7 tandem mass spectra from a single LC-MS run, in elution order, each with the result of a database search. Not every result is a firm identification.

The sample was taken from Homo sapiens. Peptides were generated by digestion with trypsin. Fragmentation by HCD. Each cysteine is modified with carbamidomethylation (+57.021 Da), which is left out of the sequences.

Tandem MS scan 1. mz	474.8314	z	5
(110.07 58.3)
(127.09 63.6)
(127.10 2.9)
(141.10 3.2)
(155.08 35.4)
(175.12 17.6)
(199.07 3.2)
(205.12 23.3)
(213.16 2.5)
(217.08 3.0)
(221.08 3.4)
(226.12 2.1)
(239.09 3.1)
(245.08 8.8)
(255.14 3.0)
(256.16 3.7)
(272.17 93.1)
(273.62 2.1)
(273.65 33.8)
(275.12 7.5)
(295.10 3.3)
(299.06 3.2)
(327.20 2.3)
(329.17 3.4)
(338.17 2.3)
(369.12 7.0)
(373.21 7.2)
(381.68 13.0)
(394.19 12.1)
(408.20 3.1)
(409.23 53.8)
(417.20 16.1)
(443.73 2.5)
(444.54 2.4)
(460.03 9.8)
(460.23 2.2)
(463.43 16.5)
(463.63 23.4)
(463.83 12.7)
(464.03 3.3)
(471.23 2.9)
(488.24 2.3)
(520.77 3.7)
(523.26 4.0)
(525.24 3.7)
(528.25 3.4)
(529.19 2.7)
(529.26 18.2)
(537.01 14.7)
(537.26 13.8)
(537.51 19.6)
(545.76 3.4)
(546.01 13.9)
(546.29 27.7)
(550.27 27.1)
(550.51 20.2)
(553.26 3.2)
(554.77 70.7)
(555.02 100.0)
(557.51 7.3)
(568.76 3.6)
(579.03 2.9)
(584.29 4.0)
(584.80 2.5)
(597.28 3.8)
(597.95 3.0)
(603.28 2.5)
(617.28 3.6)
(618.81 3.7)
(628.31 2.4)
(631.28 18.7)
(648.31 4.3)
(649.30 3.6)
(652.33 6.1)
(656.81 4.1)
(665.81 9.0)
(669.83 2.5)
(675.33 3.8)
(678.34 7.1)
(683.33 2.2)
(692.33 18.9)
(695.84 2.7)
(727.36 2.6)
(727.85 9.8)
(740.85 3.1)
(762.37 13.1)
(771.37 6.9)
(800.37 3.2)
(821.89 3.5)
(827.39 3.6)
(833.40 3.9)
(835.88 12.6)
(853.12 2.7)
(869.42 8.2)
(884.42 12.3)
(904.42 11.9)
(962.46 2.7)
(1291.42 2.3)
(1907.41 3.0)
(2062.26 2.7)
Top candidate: GPASSNRDRVPPSSEASEHHPR (confidence 99%)
What each peak is:
272.17: y2
127.09: a2
110.07: immonium H
409.23: y3
155.08: b2
273.65: y4++
546.29: y4
463.63: y21^5 13C
205.12: y3++
529.26: y14+++
175.12: y1
463.43: y21^5
417.20: y7++
762.37: y6
381.68: y6++
463.83: y21^5 13C2
904.42: b18-NH3++
665.81: y12++
275.12: internal-HH
652.33: b13-H2O++
833.40: y7
675.33: y5
525.24: y9++
520.77: b10++
568.76: y10++
617.28: y11++
329.17: y5-H2O++
464.03: y21^5 13C3
199.07: internal-SE-H2O
408.20: y7-H2O++
217.08: internal-SE
255.14: y2-NH3
471.23: b9++
695.84: b14-H2O++
338.17: y5++
226.12: b3

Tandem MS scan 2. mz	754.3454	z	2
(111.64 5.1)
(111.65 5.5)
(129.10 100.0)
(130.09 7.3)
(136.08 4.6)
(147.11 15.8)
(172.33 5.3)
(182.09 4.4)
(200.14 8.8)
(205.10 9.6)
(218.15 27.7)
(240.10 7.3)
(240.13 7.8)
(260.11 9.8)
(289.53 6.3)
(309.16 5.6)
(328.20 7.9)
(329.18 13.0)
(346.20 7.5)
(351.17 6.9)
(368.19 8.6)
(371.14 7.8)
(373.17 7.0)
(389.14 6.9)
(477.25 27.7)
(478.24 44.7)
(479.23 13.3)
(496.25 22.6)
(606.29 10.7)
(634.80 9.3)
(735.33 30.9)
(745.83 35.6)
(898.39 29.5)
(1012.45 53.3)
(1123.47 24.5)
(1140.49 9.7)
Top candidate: [Gln->pyro-Glu]-QQKQNYEEMQAK (confidence 99%)
What each peak is:
129.10: y1-H2O
1012.45: y8
478.24: b4-H2O
745.83: p-NH3++
735.33: y6
898.39: y7
218.15: y2
477.25: y4
1123.47: y9-NH3
496.25: b4
147.11: y1
479.23: b4-NH3
329.18: y3-NH3
606.29: y5
260.11: internal-MQ
1140.49: y9
634.80: y10++
200.14: y2-H2O
368.19: b3
328.20: y3-H2O
346.20: y3
240.10: b2
130.09: y1-NH3
351.17: b3-NH3
136.08: immonium Y

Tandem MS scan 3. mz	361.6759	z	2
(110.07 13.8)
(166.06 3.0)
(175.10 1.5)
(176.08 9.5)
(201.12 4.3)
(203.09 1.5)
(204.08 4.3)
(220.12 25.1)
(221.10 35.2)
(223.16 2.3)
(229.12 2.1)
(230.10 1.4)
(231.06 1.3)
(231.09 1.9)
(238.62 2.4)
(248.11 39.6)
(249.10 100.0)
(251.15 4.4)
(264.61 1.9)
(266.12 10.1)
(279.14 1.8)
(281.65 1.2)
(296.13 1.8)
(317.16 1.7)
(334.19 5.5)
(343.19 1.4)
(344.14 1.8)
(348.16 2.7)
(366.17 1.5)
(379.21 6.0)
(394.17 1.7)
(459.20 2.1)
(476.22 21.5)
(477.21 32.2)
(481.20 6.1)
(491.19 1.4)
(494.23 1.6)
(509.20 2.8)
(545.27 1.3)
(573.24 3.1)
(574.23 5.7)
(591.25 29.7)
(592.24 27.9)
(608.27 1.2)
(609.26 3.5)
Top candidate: MDN[Deamidated]LTK (confidence 55%); MDNLTK at M+1 (confidence 5%)
What each peak is, taking the likeliest candidate: none

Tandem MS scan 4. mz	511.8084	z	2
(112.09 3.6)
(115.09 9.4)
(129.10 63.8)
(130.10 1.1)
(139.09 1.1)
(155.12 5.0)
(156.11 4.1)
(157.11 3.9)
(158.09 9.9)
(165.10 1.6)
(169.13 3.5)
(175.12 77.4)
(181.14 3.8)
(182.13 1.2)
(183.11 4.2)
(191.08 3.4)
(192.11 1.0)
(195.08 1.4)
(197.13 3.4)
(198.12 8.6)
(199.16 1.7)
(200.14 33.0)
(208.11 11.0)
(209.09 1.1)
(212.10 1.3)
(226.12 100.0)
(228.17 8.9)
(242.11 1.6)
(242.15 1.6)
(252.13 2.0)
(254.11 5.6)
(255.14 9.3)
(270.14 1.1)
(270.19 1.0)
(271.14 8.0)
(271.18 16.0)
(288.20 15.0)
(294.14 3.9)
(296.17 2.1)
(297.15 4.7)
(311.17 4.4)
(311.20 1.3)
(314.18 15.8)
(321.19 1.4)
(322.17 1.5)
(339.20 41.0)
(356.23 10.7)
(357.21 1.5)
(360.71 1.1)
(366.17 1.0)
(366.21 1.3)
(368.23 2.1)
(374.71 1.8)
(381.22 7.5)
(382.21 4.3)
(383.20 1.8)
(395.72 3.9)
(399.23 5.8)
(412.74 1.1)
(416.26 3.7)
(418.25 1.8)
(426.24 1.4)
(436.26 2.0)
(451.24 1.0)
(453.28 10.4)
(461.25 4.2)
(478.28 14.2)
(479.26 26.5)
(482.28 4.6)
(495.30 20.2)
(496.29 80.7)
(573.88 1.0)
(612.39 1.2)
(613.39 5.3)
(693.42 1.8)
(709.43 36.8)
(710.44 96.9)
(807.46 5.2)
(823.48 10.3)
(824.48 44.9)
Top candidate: AKNPVPQLR (confidence 99%)
What each peak is:
496.29: y4-NH3
175.12: y1
339.20: internal-PQL
709.43: y6
200.14: b2
495.30: y4-H2O
271.18: y2-NH3
314.18: b3
288.20: y2
823.48: y7
158.09: y1-NH3
399.23: y3-NH3
297.15: b3-NH3
311.17: internal-NPV
183.11: b2-NH3
157.11: y1-H2O
416.26: y3
112.09: immonium R-NH3
296.17: b3-H2O
182.13: b2-H2O
612.39: y5
270.19: y2-H2O

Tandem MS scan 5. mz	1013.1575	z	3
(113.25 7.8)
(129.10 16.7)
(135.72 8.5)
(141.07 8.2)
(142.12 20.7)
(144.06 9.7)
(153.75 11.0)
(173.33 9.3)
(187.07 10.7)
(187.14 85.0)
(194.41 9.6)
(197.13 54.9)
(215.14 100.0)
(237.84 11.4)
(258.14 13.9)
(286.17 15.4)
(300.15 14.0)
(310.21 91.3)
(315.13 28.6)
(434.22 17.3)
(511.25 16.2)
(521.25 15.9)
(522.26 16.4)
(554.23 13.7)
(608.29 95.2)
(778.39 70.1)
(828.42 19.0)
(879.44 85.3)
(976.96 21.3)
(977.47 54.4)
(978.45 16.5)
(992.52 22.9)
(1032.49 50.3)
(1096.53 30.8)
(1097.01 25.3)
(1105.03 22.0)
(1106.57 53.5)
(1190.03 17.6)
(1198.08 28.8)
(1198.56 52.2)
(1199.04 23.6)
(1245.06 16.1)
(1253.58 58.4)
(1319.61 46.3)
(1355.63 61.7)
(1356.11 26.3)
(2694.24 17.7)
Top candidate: ITIADQGEQQSEENASTKNLTGLSSGTEK at M+1 (confidence 90%)
What each peak is:
215.14: b2
608.29: y6
310.21: b3-H2O
879.44: y9
187.14: a2
778.39: y8
1253.58: y24-NH3++
197.13: b2-H2O
977.47: y19++ 13C
1106.57: y11
1032.49: y20-NH3++
1319.61: y25++
1096.53: y21-NH3++
1198.08: y23++
315.13: internal-ADQ
992.52: y10
1105.03: y21++
976.96: y19++
828.42: b8
434.22: y4
129.10: y1-H2O
522.26: y5 13C
521.25: y5
286.17: internal-TIA
300.15: internal-IAD
258.14: y2-H2O
187.07: internal-AD

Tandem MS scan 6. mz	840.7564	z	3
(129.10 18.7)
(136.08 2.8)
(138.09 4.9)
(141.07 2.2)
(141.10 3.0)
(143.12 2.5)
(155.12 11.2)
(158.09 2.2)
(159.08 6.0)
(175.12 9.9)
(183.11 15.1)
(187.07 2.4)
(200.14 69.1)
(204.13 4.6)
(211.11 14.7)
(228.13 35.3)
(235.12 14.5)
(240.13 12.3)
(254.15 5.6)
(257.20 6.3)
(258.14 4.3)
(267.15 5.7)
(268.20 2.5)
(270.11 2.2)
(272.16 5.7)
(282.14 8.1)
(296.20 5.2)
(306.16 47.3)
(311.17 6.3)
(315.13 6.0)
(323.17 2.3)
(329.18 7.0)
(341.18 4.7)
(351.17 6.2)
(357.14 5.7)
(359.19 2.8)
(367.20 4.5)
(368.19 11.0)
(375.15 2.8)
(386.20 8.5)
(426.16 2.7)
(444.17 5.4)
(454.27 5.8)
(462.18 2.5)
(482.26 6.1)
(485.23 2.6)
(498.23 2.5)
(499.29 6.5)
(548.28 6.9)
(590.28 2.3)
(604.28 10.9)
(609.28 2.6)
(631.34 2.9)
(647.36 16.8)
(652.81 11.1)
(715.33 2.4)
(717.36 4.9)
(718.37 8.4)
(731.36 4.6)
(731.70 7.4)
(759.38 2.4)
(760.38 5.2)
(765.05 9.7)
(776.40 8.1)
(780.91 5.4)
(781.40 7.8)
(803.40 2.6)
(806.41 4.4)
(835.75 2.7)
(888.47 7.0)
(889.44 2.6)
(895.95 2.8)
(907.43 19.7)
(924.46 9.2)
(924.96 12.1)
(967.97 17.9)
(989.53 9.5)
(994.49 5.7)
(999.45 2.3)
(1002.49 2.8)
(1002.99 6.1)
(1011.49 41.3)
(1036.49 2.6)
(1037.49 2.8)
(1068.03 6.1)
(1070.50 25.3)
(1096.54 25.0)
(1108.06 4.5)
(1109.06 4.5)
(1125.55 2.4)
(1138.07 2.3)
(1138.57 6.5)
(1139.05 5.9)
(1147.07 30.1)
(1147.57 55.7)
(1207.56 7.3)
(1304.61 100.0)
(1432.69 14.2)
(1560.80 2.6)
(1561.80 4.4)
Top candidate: NLTGLSSGTEKKPHYMEVLEMR (confidence 99%)
What each peak is:
1304.61: y10
200.14: a2
1147.57: y20++ 13C
306.16: y2
1011.49: y17++
228.13: b2
1147.07: y20++
1070.50: y8
1096.54: y19++
907.43: y7
967.97: y16++
647.36: y5
211.11: b2-NH3
235.12: internal-PH
240.13: internal-EK-H2O
924.96: y15++ 13C
652.81: y10++
368.19: b4-H2O
604.28: y9++
175.12: y1
765.05: y20+++
924.46: y15++
386.20: b4
776.40: y6
781.40: y12++ 13C
1207.56: y9
329.18: b3
548.28: y4
499.29: b5
257.20: internal-KK
311.17: b3-H2O
482.26: b5-NH3
1002.99: y17-NH3++
1068.03: y18++
159.08: internal-TG
272.16: internal-LTG
254.15: internal-LTG-H2O
780.91: y12++
341.18: internal-TEK-H2O
1108.06: b20++
1561.80: y12 13C
258.14: internal-EK
359.19: internal-TEK
136.08: immonium Y
375.15: internal-SGTE
1002.49: y17-H2O++
895.95: y14++
1560.80: y12
1138.07: y20-H2O++
141.07: internal-TG-H2O
158.09: y1-NH3

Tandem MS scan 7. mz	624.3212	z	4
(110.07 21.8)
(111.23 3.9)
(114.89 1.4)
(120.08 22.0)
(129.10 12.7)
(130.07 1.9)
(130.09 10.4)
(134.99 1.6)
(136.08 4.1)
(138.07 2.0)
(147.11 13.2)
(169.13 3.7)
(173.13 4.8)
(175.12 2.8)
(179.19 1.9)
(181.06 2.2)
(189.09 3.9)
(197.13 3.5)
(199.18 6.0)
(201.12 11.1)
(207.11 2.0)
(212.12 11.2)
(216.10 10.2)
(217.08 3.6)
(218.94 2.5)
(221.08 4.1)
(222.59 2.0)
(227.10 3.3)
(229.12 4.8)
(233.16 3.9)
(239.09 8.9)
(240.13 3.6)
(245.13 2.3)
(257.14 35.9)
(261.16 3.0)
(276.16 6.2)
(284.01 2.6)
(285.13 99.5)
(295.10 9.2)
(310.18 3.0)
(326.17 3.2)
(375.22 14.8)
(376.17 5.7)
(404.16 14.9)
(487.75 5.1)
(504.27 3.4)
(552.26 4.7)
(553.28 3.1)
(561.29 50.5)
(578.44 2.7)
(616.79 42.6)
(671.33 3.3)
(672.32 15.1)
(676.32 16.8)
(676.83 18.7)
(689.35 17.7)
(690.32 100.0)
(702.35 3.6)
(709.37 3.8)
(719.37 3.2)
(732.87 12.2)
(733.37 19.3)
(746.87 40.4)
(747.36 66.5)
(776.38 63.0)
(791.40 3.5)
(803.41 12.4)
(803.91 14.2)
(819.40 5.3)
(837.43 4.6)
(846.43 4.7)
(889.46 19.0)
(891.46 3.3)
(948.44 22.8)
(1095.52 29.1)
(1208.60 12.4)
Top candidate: HFPEVVQHEEFILLSQGEVEK (confidence 99%)
What each peak is:
690.32: b11++
285.13: b2
747.36: b12++ 13C
776.38: y7
561.29: y5
616.79: b10++
746.87: b12++
257.14: a2
120.08: immonium F
110.07: immonium H
889.46: y8
689.35: y6
672.32: y6-NH3
375.22: y3
803.91: b13++ 13C
147.11: y1
129.10: y1-H2O
803.41: b13++
201.12: internal-LS
130.09: y1-NH3
216.10: internal-SQ
276.16: y2
487.75: b8++
229.12: internal-EV
173.13: internal-LS-CO
552.26: b9++
837.43: b7
233.16: internal-FI-CO
709.37: b6
504.27: y4
227.10: internal-PE
671.33: y6-H2O
326.17: internal-PEV
553.28: y14+++
261.16: internal-FI
245.13: internal-FP